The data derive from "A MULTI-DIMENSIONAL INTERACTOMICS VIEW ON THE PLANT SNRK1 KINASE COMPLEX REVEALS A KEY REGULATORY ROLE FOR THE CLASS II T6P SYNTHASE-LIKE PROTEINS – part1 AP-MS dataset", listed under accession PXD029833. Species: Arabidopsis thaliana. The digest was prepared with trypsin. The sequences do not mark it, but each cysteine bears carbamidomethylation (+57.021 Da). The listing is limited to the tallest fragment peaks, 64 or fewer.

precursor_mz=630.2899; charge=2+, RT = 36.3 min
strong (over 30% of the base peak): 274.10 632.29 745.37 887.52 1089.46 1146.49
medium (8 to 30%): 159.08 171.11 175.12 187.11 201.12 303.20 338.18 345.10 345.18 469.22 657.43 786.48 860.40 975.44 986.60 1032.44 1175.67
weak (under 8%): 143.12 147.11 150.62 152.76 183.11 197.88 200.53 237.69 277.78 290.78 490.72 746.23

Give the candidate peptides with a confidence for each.
- LGGGDDIYMYR | 0.99

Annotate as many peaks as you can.
y10 = 1146.49 | y4 = 632.29 | y9 = 1089.46 | y5 = 745.37 | y6 = 860.40 | y7 = 975.44 | y1 = 175.12 | b2 = 171.11 | y8 = 1032.44 | y3 = 469.22 | internal GGDD = 345.10 | y2 = 338.18 | a2 = 143.12

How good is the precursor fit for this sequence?
m/z (calc) = 630.2899; error = 0.0 ppm.

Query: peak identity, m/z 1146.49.
That's y10 at m/z 1146.49, in other words the last 10 residues (GGGDDIYMYR), charge 1+.

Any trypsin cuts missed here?
None were missed.

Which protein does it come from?
FCS-Like Zinc finger 11 (FLZ11, Q9SL94), residues 278 to 288 (shared; other genes: 3).